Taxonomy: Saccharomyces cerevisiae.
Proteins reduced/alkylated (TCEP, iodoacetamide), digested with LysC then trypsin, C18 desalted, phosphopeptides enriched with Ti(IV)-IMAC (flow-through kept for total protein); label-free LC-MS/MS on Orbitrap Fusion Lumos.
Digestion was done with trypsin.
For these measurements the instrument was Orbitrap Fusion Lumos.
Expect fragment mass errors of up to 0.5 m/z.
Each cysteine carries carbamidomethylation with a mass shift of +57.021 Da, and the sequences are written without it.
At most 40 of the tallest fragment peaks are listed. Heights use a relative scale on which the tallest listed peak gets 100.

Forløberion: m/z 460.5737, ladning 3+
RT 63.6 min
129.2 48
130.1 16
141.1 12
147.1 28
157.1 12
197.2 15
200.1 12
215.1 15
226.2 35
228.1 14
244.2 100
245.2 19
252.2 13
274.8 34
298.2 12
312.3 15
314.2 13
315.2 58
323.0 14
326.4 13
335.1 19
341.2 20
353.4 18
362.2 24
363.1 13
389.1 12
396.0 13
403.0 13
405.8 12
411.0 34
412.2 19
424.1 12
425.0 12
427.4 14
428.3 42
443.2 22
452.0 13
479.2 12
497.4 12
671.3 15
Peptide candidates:
1. KVLS(+79.97)SNGGEIAPK, probability 70%
2. KVLSS(+79.97)NGGEIAPK, probability 30%
Too few site-determining ions to place the modification firmly.
Protein's organism: Saccharomyces cerevisiae
Matched peaks, taking the likeliest candidate:
129.2 48 "y1-H2O"
130.1 16 "?"
141.1 12 "?"
147.1 28 "y1"
157.1 12 "?"
197.2 15 "?"
200.1 12 "a2"
215.1 15 "?"
226.2 35 "y2-H2O"
228.1 14 "b2"
244.2 100 "y2"
245.2 19 "?"
252.2 13 "?"
274.8 34 "?"
298.2 12 "b5^2 or y3-NH3"
312.3 15 "?"
314.2 13 "?"
315.2 58 "y3"
323.0 14 "?"
326.4 13 "?"
335.1 19 "?"
341.2 20 "b3"
353.4 18 "?"
362.2 24 "?"
363.1 13 "?"
389.1 12 "?"
396.0 13 "?"
403.0 13 "?"
405.8 12 "?"
411.0 34 "?"
412.2 19 "b8^2"
424.1 12 "?"
425.0 12 "?"
427.4 14 "?"
428.3 42 "y4"
443.2 22 "?"
452.0 13 "?"
479.2 12 "?"
497.4 12 "?"
671.3 15 "y7"